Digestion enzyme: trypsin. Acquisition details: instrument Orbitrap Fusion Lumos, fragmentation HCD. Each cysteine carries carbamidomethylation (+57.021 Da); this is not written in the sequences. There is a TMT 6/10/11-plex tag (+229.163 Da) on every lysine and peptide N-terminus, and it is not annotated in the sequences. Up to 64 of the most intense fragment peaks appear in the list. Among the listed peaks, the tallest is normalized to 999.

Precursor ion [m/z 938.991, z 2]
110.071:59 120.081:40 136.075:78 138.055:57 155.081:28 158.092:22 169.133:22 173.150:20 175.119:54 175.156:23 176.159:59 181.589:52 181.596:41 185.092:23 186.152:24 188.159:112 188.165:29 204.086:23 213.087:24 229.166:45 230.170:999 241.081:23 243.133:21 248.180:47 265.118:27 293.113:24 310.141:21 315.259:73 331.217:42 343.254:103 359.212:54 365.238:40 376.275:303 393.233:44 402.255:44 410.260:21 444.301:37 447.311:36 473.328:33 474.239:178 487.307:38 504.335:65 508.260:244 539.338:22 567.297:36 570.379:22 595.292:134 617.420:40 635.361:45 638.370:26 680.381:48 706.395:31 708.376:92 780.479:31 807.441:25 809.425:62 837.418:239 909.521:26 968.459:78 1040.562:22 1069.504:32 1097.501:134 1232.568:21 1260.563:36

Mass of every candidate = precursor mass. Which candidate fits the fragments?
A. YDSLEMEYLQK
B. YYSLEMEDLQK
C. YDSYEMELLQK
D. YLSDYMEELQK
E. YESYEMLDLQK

Answer: A
Compare the matched b and y ions: 14 for A, 5 for B, 7 for C, 6 for D and 5 for E.

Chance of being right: 99%
Fragment annotation:
- 376.275: y1
- 504.335: y2
- 617.420: y3
- 780.479: y4
- 909.521: y5
- 1040.562: y6
- 393.233: b1
- 508.260: b2
- 595.292: b3
- 708.376: b4
- 837.418: b5
- 968.459: b6
- 1097.501: b7
- 1260.563: b8
- 487.307: y2-NH3
- 365.238: a1
- 567.297: a3
- 680.381: a4
- 809.425: a5
- 1069.504: a7
- 1232.568: a8
- 136.075: imm. Y
- 230.170: intact tag